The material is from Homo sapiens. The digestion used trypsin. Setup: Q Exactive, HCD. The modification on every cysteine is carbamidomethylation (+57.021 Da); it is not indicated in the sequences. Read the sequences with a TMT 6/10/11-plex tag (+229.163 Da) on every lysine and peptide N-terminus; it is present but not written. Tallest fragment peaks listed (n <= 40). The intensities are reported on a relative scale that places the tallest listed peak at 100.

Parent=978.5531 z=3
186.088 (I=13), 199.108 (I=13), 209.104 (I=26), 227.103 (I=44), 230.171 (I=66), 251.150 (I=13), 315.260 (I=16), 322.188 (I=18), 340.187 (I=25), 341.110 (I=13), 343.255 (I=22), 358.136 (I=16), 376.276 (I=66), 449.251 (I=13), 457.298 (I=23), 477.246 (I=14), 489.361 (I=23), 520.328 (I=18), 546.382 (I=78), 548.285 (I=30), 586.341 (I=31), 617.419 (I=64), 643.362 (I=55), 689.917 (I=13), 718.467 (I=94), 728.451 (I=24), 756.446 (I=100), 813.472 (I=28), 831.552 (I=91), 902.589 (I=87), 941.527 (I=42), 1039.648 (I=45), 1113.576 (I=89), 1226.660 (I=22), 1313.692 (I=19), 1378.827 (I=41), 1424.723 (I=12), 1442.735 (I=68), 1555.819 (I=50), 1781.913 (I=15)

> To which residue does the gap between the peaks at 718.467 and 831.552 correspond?
The interval measures 113.085 and matches leucine or isoleucine (L/I), residue mass 113.084.

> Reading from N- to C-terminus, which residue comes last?
Lysine (K)

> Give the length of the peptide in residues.
Residue count: 24.

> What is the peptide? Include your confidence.
INEGIGQGDLSELPELHALTAGLK
Conf.: confident, 99%

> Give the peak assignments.
186.088  internal-GQ
199.108  internal-PE-CO
209.104  internal-HA
227.103  internal-PE
230.171  intact tag
251.150  internal-LH
315.260  a(1)+
322.188  internal-LHA
340.187  internal-ELP
343.255  b(1)+
358.136  internal-GQGD
376.276  y(1)+
457.298  b(2)+
477.246  internal-PELH
489.361  y(2)+
520.328  y(8)++
546.382  y(3)+
548.285  internal-PELHA
586.341  b(3)+
617.419  y(4)+
643.362  b(4)+
689.917  y(11)++
718.467  y(5)+
728.451  a(5)+
756.446  b(5)+
813.472  b(6)+
831.552  y(6)+
902.589  y(7)+
941.527  b(7)+
1039.648  y(8)+
1113.576  b(9)+
1226.660  b(10)+
1313.692  b(11)+
1378.827  y(11)+
1424.723  b(12)-H2O+
1442.735  b(12)+
1555.819  b(13)+
1781.913  b(15)+

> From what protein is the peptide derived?
Peroxisomal acyl-coenzyme A oxidase 1 (ACOX1, Q15067), residues 355 to 378.

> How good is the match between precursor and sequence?
Against the calculated m/z of 978.5498, the error is +3.4 ppm.

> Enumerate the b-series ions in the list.
b1, b2, b3, b4, b5, b6, b7, b9, b10, b11, b12, b13 and b15.